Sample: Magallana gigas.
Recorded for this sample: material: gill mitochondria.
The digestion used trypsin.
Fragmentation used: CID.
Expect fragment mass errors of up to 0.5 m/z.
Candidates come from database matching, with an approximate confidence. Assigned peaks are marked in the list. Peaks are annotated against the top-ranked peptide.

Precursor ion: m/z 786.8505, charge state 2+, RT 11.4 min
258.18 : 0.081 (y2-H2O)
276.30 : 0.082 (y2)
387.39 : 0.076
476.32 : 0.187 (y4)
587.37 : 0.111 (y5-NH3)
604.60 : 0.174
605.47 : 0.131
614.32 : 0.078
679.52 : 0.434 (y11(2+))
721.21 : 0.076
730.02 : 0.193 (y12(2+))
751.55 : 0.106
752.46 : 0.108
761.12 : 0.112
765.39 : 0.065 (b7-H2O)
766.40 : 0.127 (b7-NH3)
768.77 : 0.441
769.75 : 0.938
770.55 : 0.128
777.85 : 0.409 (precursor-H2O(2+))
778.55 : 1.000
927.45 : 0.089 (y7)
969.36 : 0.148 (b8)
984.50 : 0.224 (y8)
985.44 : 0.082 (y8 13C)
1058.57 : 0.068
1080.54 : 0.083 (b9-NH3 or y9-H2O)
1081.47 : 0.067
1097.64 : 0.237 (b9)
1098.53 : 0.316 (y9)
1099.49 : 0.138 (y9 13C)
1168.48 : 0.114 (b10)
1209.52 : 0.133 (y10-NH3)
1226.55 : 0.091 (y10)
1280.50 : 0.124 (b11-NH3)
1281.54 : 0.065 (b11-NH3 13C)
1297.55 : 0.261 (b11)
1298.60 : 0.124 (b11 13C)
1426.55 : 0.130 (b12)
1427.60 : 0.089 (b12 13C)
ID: NTMQNGHWQAEEK
Certainty: very strong
Molecular formula: C65H97N21O23S; Calculated monoisotopic mass: 1571.6787 Da; Error: +4.9 ppm; Share of listed intensity explained: 54%; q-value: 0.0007; Protein's organism: Magallana gigas; Residues whose order the peaks leave open: H7-W8